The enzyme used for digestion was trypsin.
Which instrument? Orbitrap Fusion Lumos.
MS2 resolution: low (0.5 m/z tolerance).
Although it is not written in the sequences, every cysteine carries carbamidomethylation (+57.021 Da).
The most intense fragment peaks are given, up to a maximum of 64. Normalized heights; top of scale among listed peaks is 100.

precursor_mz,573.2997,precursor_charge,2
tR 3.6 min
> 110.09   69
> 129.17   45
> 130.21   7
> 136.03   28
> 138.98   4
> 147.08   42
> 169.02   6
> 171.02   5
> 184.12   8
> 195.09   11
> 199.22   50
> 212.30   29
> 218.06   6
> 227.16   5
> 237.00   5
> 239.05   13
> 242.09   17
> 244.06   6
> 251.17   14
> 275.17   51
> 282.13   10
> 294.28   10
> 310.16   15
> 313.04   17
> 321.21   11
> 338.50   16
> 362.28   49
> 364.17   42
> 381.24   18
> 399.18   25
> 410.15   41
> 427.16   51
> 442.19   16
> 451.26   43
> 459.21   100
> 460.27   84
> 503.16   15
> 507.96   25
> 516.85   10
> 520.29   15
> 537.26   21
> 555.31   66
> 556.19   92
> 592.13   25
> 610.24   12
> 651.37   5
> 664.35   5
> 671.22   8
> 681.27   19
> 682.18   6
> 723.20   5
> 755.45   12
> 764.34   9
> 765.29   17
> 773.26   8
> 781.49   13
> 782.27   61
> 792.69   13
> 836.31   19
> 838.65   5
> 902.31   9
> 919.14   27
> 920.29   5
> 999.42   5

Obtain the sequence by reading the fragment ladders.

Precursor: m/z 573.2997; charge: 2+; neutral mass: 1144.585 Da.

In the y series, reading runs from the C-terminus and begins at water plus a proton (19.018):
y1 147.08: +128.06 = K/Q
y2 310.16: +163.08 = Y
y3 381.24: +71.08 = A
y? 681.27: +300.03 = a gap that could be H + Y, or N + W
y? 782.27: +101.00 = T
Remaining mass between the last y ion and MH+: 363.32 = an unresolved gap

With a proton (1.007) as the starting point, the b ladder from the N-terminus reads:
b2 227.16: +226.15 = a gap that could be E + P, or L/I + L/I
b3 364.17: +137.01 = H
b? 651.37: +287.20 = a gap that could be M + R, or T + W
b? 765.29: +113.92 = N
b? 836.31: +71.02 = A
b? 999.42: +163.11 = Y
Beyond the last b ion, up to the whole peptide (MH+, less water): 128.16 = K/Q

The complement of y 681.27 lies 186.04 from b 651.37: a gap that could be W, or A + D, or E + G, or S + V

Putting the steps together: [gap 226.15]HT[gap 186.04]NAY(K/Q). This is not a full sequence.

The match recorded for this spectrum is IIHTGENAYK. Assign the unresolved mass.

Gap 226.15 -> II (226.168)
Gap 186.04 -> GE (186.064)
The peptide's calculated mass is 1144.588 Da.

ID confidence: confident, 99%
Peak annotations: [(110.09, "imm H"), (136.03, "imm Y"), (147.08, "y1"), (199.22, "a2"), (227.16, "b2"), (310.16, "y2"), (364.17, "b3"), (381.24, "y3"), (516.85, "y9^2"), (651.37, "b6"), (664.35, "y6-NH3"), (681.27, "y6"), (682.18, "y6 isotope"), (764.34, "y7-H2O"), (765.29, "b7"), (782.27, "y7"), (836.31, "b8"), (902.31, "y8-NH3"), (999.42, "b9")]